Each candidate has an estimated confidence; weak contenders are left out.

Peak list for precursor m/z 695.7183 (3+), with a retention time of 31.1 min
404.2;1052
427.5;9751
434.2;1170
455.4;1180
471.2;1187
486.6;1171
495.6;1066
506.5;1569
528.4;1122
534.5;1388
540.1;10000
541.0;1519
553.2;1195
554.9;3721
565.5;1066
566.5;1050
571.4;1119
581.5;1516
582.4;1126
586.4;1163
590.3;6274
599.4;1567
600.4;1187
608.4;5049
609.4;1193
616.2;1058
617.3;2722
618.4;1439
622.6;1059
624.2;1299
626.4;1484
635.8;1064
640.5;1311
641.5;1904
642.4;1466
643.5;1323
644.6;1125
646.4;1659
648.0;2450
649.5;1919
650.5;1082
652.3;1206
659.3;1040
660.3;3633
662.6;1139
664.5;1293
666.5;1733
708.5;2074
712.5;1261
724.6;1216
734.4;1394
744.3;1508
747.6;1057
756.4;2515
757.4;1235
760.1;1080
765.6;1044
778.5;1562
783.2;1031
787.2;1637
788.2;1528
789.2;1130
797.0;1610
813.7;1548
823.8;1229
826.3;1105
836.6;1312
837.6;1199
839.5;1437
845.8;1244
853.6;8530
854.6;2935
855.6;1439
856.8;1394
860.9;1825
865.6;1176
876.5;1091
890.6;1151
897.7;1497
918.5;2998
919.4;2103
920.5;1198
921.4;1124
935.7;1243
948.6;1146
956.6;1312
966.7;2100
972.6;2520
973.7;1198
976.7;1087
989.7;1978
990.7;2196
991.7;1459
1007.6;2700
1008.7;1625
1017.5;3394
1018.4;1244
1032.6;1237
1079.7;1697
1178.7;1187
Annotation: 427.5 y(8)++; 540.1 y(10)++; 590.3 y(11)++; 599.4 b(5); 756.4 y(7); 757.4 y(7) isotope; 853.6 y(8); 854.6 y(8) isotope; 1007.6 b(9); 1008.7 b(9) isotope
Suggested sequence: QPHHVPPLTPQPPATLQAR, very strong
Modifications: none
Precursor mass error: +2.5 ppm
Cleavages seen: 5 of 18
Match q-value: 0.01
Source protein: Transcription factor Atoh1 (Atoh1, P48985)
Measured neutral mass: 2084.133 Da
Specificity: one end was not made by the enzyme
Stretches of unproven order: Q1-V5, P6-L8, P10-Q11, P13-R19

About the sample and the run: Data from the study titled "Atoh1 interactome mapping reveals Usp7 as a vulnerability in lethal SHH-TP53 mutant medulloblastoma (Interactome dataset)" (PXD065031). Taxonomy: Mus musculus. Sample details: material: SHH medulloblastoma tumor; health: SHH medulloblastoma; extract: Flag/HA tandem affinity purification, on-bead trypsin digest. The protein sample was treated with trypsin for digestion. Instrument: LTQ Orbitrap Velos; fragmentation: CID. Low-resolution MS/MS; allow 0.5 m/z on fragment masses.